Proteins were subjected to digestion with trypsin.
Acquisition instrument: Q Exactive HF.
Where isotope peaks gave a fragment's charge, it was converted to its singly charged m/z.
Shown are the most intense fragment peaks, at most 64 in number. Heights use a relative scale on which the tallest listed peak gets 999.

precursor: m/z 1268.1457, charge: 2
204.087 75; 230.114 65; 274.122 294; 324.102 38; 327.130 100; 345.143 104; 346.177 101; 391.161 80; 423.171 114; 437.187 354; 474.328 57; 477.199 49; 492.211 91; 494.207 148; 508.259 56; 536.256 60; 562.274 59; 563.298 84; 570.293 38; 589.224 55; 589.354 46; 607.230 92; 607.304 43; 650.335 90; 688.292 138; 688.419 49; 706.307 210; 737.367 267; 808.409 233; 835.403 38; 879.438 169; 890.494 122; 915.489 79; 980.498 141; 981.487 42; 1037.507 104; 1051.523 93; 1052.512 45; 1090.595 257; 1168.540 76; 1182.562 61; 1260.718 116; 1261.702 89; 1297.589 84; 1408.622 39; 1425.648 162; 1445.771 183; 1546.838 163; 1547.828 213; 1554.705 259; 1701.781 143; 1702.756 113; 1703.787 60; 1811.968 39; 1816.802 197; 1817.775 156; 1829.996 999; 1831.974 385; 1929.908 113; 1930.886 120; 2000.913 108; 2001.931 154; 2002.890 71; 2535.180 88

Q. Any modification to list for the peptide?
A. No, there is none to report.

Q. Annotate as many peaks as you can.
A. {"327.130": "b3-H2O", "345.143": "b3", "391.161": "int. QFD", "474.328": "y4", "492.211": "b4", "589.224": "b5-H2O", "589.354": "y5", "607.230": "b5", "688.292": "b6-H2O", "688.419": "y6", "706.307": "b6", "890.494": "y8", "915.489": "y18 2+", "1090.595": "y10", "1260.718": "y12", "1445.771": "y14", "1546.838": "y15", "1547.828": "y15 M+1", "1811.968": "y18-H2O", "1829.996": "y18", "1929.908": "b19-NH3"}

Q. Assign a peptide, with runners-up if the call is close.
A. DTQFDVPSVTGQGISISDVDLTLK, 0.99